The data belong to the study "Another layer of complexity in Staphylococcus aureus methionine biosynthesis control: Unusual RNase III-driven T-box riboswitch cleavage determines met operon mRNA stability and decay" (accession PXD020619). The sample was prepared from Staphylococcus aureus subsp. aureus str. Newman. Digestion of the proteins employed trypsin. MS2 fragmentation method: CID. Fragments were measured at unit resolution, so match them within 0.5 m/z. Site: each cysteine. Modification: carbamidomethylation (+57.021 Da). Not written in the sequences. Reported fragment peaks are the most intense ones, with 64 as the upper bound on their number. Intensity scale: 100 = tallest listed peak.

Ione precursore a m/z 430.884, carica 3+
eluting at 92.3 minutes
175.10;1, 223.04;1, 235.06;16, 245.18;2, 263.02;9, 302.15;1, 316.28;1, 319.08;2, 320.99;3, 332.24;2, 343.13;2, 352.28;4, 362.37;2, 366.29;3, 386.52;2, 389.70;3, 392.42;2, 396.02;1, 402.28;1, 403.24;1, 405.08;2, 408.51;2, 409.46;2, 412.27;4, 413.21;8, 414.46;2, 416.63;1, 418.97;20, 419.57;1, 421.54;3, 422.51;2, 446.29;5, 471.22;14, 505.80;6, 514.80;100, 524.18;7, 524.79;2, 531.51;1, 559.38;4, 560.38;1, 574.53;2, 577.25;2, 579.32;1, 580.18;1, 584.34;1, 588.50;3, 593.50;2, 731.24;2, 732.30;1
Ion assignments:
332.24,y3
574.53,y5
389.70,y7++
514.80,y9++
588.50,y10++
263.02,b2
235.06,a2
471.22,y8++ or b8-H2O++
Shortlist: {"DFSYFGELGKK": "99%"}
PTMs: none
Chemical formula: C61H87N13O18
Calculated monoisotopic mass: 1289.6292 Da
Intensity explained: 57%
Backbone bonds with an ion: 5 of 10
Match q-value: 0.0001
Observed mass: 1289.630 Da
Residues the ladder does not order: S3-Y4, F5-G6, E7-L8, G9-K11